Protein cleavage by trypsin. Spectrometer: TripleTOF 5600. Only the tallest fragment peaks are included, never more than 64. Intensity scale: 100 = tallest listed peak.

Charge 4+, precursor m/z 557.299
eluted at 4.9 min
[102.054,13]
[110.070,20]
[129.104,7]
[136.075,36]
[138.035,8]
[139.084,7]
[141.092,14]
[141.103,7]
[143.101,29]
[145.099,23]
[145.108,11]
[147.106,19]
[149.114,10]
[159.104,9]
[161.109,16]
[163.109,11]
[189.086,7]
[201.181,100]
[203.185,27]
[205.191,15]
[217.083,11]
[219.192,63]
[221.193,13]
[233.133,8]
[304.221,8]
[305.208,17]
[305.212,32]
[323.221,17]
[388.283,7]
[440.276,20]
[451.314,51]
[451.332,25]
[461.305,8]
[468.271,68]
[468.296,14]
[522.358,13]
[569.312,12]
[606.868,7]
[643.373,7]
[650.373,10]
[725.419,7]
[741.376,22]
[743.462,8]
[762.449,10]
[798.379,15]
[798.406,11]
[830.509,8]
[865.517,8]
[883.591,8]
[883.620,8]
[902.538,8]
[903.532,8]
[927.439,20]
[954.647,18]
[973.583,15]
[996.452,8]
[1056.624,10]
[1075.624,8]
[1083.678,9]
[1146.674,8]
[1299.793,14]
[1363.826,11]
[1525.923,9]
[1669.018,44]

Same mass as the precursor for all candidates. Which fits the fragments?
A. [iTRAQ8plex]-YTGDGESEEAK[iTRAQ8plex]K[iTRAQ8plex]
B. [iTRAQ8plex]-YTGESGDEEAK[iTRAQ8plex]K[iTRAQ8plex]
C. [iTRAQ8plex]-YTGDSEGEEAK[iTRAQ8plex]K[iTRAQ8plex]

[iTRAQ8plex]-YTGDGESEEAK[iTRAQ8plex]K[iTRAQ8plex], candidate A. b and y ions that find a matching peak: 10 for A, 6 for B and 7 for C.

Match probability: 0.99
Assignments:
102.05	immonium E
136.08	immonium Y
305.21	intact tag
440.28	a1
451.31	y1
468.27	b1
606.87	y5^2
741.38	b4
798.41	b5
883.62	y2
927.44	b6
954.65	y3
996.45	b7-18
1083.68	y4
1299.79	y6